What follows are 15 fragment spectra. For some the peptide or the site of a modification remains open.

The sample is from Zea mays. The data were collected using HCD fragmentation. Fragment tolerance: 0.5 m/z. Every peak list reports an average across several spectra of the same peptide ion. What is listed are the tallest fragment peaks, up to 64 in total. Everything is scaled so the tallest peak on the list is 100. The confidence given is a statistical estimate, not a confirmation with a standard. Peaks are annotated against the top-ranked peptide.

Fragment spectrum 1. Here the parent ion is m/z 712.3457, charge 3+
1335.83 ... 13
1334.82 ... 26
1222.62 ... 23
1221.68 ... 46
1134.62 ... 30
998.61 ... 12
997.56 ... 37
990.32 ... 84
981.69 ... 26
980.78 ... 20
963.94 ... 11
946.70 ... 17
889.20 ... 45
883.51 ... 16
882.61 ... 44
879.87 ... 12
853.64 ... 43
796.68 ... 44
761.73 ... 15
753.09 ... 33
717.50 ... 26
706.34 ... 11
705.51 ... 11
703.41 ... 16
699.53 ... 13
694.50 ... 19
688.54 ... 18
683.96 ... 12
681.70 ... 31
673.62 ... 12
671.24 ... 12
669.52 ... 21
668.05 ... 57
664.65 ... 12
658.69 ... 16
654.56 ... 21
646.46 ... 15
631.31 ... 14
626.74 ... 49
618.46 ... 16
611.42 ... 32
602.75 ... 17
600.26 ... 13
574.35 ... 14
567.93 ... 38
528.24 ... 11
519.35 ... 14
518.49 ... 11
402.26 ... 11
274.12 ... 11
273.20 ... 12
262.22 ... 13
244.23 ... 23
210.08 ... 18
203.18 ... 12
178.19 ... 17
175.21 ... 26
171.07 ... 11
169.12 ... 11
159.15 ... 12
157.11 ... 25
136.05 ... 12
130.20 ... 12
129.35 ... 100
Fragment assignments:
y1 +R 175.21
y2 +S 262.22
y5 +LQA 574.35
y6 +N 688.54
y8 +GH 882.61
y9 +D 997.56
y10 +H 1134.62
y10++ 567.93
y11 +S 1221.68
y11++ 611.42
y12 +L 1334.82
y12++ 668.05
y13++ +V 717.50
y14++ +A 753.09
y15++ +S 796.68
y16++ +N 853.64
y17++ +A 889.20
y18++ +D 946.70
y19++ +S 990.32
b3 +GVS 244.23
b7 631.31
b13-H2O++ 618.46
b2 or y1-H2O 157.11
a5 or y11-H2O+++ 402.26
b20+++ or y19-H2O+++ 654.56
y8 M+1 883.51
y9 M+1 998.61
y11 M+1 1222.62
y12 M+1 1335.83
Potential peptides:
* GVSDANSAVLSHDGHNLQASR, 99%

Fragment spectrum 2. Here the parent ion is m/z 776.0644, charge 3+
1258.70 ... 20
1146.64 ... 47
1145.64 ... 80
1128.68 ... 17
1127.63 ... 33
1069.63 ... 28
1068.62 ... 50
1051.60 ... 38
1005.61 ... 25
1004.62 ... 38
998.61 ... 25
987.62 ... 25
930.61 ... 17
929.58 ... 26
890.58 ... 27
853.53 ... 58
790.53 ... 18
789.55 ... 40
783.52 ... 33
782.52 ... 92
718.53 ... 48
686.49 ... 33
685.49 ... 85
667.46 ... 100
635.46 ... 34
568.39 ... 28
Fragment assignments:
y5 635.46
y7 +AF 853.53
y9 +NT 1068.62
b6 685.49
b8 +PF 929.58
b10 +SE 1145.64
b11 +I 1258.70
y9-NH3 1051.60
b5-H2O 568.39
b6-H2O 667.46
b9-H2O 998.61
y6 or b7 782.52
b6 M+1 686.49
b8 M+1 930.61
y9 M+1 1069.63
b10 M+1 1146.64
Potential peptides:
* FITHSVPFSEINTAFDLM[+15.9949]LK, 90%

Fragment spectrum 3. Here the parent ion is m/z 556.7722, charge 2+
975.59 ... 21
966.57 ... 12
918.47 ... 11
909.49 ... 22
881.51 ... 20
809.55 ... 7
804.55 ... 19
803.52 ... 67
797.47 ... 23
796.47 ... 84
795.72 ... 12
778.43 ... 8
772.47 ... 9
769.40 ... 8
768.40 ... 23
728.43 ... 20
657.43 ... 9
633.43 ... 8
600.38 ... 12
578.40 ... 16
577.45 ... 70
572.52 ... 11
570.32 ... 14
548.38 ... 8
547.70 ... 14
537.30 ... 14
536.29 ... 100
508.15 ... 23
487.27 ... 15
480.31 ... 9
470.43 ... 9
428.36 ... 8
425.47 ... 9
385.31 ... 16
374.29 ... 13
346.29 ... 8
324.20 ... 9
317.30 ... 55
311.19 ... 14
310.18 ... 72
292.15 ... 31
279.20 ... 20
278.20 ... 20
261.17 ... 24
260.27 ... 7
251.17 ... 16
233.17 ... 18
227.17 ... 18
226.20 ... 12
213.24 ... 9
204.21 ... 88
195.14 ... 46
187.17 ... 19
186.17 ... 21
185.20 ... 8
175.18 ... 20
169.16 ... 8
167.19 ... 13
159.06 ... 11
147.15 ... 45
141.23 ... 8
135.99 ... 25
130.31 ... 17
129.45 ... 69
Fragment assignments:
y1 +K 147.15
y2 +G 204.21
y3 +I 317.30
y4 +Y 480.31
y5 +P 577.45
y7 +PE 803.52
y8 +D 918.47
y9 +G 975.59
b2 +HG 195.14
b3 +D 310.18
b5 +PE 536.29
b6 +P 633.43
b7 +Y 796.47
b8 +I 909.49
b9 +G 966.57
y2-H2O 186.17
b3-H2O 292.15
b7-H2O 778.43
a2 167.19
a7 768.40
a8 881.51
prec-H2O++ 547.70
b5 M+1 537.30
y5 M+1 578.40
b7 M+1 797.47
y7 M+1 804.55
Potential peptides:
* HGDPEPYIGK, 99%

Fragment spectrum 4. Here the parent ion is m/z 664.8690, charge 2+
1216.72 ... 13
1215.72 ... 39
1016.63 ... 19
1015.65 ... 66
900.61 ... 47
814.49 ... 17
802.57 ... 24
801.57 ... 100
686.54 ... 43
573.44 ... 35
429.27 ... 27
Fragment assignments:
y5 573.44
y6 +L 686.54
y7 +D 801.57
y8 +V 900.61
y9 +D 1015.65
y11 +AE 1215.72
b4 429.27
y7 M+1 802.57
y9 M+1 1016.63
y11 M+1 1216.72
Potential peptides:
* LAEDVDLELIAK, 99%

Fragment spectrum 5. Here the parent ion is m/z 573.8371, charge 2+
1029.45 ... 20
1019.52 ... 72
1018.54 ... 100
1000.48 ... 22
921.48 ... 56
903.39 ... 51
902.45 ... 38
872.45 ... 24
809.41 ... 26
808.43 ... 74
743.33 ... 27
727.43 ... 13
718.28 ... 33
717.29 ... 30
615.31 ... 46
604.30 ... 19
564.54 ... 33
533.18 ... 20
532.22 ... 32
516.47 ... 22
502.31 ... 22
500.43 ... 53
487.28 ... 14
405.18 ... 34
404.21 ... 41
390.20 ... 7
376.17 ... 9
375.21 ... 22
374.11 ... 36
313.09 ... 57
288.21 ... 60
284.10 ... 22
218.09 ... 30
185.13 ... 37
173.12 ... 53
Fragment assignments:
y2 +AK 218.09
y3 +W 404.21
y4 +Q 532.22
y6 +YL 808.43
y7 +L 921.48
y8 +P 1018.54
b4 502.31
b5 +L 615.31
b6 +Q 743.33
b8 +WA 1000.48
prec-H2O++ 564.54
y6 M+1 809.41
y8 M+1 1019.52
Potential peptides:
* KPLYLQWAK, 99%

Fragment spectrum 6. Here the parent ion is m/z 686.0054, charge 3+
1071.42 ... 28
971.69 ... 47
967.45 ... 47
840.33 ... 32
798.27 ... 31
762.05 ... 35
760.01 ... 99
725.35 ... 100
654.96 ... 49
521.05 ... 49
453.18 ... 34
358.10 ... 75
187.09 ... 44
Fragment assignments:
y6 725.35
y8 +NQ 967.45
y17++ 971.69
b10-H2O 1071.42
Potential peptides:
* IDLIQ[+0.9840]ESAAM[+15.9949]NQHEAIQK, 20%
* IDLIQESAAM[+15.9949]N[+0.9840]QHEAIQK, 15%
* IDLIQESAAM[+15.9949]NQ[+0.9840]HEAIQK, 15%
* IDLIQESAAM[+15.9949]NQHEAIQ[+0.9840]K, 5%

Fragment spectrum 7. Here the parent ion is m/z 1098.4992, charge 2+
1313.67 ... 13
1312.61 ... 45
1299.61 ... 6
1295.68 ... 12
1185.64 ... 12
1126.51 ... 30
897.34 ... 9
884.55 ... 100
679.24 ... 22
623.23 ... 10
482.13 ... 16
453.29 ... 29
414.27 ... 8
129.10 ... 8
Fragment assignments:
y9 884.55
y12 +DGE 1185.64
y13 +N 1299.61
b9 897.34
b11 +ND 1126.51
b13 +GE 1312.61
y1-H2O 129.10
y4-H2O 414.27
b7-H2O 679.24
b13-NH3 1295.68
a5 453.29
b13 M+1 1313.67
Potential peptides:
* GNTHADTVTNDGEPIGANNNGK, 60%

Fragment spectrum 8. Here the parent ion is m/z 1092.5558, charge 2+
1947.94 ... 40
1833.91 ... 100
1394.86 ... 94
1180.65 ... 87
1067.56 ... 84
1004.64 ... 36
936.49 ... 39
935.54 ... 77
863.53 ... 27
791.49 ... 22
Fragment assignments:
y9 1067.56
y10 +L 1180.65
y12 +TL 1394.86
y16 1833.91
y17 +N 1947.94
b9 1004.64
y8-NH3 935.54
a8 863.53
y8-NH3 M+1 936.49
Potential peptides:
* HVNPENVTLLDQSPHQLDK, 90%

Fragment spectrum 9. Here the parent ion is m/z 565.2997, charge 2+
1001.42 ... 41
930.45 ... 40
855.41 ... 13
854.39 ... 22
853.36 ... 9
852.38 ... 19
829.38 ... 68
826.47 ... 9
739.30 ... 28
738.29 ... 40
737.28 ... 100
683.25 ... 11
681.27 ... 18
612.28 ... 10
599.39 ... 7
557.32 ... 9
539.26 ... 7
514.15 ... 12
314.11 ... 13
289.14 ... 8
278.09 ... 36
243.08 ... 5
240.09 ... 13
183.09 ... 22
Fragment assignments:
y2 +MK 278.09
y7 829.38
y8 +T 930.45
y9 +A 1001.42
b8 852.38
y5-H2O 599.39
b2-NH3 183.09
b8 M+1 853.36
Potential peptides:
* KATPDPEIMK, 99%

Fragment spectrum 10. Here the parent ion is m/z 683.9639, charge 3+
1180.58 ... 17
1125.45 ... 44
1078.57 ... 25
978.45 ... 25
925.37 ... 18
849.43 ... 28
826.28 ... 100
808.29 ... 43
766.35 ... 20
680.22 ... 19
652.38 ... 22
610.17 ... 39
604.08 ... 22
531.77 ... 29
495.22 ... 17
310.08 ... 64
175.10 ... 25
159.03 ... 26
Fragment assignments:
y2 +YK 310.08
y6 766.35
y9 +DED 1125.45
b4 495.22
b5 +D 610.17
b7 +SE 826.28
b8 +V 925.37
b6-NH3 680.22
b7-H2O 808.29
y10-H2O++ or y10-NH3++ 604.08
Potential peptides:
* HLEDDSEVDEDDEVIYK, 90%

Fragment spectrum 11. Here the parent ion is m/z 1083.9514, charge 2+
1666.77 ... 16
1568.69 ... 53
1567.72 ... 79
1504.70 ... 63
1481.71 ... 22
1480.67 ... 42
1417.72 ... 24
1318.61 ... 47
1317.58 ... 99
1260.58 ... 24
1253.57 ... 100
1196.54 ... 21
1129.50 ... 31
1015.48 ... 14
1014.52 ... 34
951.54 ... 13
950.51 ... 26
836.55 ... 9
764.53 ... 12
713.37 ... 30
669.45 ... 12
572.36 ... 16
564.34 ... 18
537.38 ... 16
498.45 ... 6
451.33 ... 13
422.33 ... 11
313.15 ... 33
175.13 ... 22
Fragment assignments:
y1 +R 175.13
y5 713.37
y8 +DAD 1014.52
y9 +D 1129.50
y10 +M 1260.58
y11 +G 1317.58
y12 +Y 1480.67
y13 +S 1567.72
y14 +V 1666.77
b8-H2O 669.45
a7 572.36
y8 M+1 1015.48
y11 M+1 1318.61
y12 M+1 1481.71
y13 M+1 1568.69
Potential peptides:
* GIGDGTVSYGMDDADDIYM[+15.9949]R, 90%

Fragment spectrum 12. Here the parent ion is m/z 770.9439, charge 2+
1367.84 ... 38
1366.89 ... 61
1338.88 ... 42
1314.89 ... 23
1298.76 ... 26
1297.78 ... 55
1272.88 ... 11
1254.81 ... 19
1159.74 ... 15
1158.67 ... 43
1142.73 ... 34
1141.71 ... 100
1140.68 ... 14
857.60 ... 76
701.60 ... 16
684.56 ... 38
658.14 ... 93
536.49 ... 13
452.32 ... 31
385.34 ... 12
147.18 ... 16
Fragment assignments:
y8 857.60
y10++ +VD 536.49
y11 +S 1158.67
y13 +GV 1314.89
y13++ 658.14
b7 684.56
b14 1366.89
y11-H2O 1140.68
y11-NH3 1141.71
y13-NH3 1297.78
b5-H2O 452.32
y11-NH3 M+1 1142.73
y11 M+1 1159.74
y13-NH3 M+1 1298.76
b14 M+1 1367.84
Potential peptides:
* IIGVSVDSTGRPALR, 90%

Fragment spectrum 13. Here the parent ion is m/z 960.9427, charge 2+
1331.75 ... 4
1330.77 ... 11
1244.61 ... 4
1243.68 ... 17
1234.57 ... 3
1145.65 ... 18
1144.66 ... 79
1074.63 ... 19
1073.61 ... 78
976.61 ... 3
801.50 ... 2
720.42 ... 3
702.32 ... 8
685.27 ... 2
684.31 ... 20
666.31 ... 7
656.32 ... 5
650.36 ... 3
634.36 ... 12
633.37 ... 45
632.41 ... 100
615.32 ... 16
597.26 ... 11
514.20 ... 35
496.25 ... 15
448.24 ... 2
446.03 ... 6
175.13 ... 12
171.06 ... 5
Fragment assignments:
y1 +R 175.13
y8 976.61
y9 +P 1073.61
y10 +A 1144.66
y11 +V 1243.68
y12 +S 1330.77
y6-NH3 702.32
y15-H2O++ 801.50
a7 650.36
y9 M+1 1074.63
y10 M+1 1145.65
y11 M+1 1244.61
y12 M+1 1331.75
Potential peptides:
* GDETSTSVAPQEQESTVR, 90%

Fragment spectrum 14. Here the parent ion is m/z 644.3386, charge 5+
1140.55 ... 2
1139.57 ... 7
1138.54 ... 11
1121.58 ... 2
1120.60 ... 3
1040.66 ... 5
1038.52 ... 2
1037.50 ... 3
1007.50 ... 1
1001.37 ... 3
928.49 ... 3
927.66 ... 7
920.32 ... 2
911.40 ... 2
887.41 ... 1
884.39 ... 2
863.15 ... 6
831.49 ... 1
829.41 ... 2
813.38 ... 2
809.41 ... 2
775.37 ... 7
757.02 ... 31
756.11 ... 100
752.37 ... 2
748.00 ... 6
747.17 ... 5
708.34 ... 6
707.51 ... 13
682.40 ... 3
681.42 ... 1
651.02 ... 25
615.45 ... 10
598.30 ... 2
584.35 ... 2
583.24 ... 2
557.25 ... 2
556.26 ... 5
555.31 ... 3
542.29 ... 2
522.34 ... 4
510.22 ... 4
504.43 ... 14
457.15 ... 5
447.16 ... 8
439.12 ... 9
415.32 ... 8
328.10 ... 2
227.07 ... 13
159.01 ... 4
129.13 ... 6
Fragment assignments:
y4 510.22
y6 +RY 829.41
y6++ 415.32
y8++ +VD 522.34
y9++ +W 615.45
y10++ +A 651.02
y11++ +L 707.51
y12++ +P 756.11
y14++ +TL 863.15
y15++ +E 927.66
y17++ +PE 1040.66
b6 583.24
b11 1037.50
b12 +T 1138.54
b12-H2O 1120.60
a6 555.31
imm. W 159.01
b11 M+1 1038.52
b12 M+1 1139.57
Potential peptides:
* ISEGPVKPASATPEETLPLAWVDRYPTHR, 90%

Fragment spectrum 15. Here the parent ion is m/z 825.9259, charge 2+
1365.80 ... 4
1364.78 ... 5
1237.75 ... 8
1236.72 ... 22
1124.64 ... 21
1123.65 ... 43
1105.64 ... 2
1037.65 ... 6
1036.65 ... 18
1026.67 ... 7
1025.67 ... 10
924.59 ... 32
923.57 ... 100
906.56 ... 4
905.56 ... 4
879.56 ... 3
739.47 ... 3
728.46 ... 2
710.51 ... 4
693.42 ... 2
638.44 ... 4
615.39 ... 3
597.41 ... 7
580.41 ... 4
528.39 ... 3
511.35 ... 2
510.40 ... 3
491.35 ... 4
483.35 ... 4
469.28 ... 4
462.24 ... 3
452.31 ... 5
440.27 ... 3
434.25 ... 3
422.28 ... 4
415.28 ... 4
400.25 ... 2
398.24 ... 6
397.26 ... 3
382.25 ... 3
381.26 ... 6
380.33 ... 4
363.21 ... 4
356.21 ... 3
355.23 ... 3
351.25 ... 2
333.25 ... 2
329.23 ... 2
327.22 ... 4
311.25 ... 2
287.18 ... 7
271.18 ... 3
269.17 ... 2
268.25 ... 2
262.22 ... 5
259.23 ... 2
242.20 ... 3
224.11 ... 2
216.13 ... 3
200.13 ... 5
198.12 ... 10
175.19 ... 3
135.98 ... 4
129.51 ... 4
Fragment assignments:
y1 +R 175.19
y2 +S 262.22
y3 +A 333.25
y4 +T 434.25
y5 +G 491.35
y6 +F 638.44
y7 +T 739.47
y9 +PS 923.57
y10 +L 1036.65
y11 +S 1123.65
y12 +L 1236.72
y13 +Q 1364.78
b3 +GSA 216.13
b4 +A 287.18
b5 +Q 415.28
b6 +L 528.39
b7 +S 615.39
b8 +L 728.46
y9-H2O 905.56
y9-NH3 906.56
y11-H2O 1105.64
b3-H2O 198.12
b5-H2O 397.26
b5-NH3 398.24
b6-H2O 510.40
b7-H2O 597.41
b8-H2O 710.51
a4 259.23
y9 M+1 924.59
y10 M+1 1037.65
y11 M+1 1124.64
y12 M+1 1237.75
y13 M+1 1365.80
Potential peptides:
* GSAAQLSLPSTFGTASR, 99%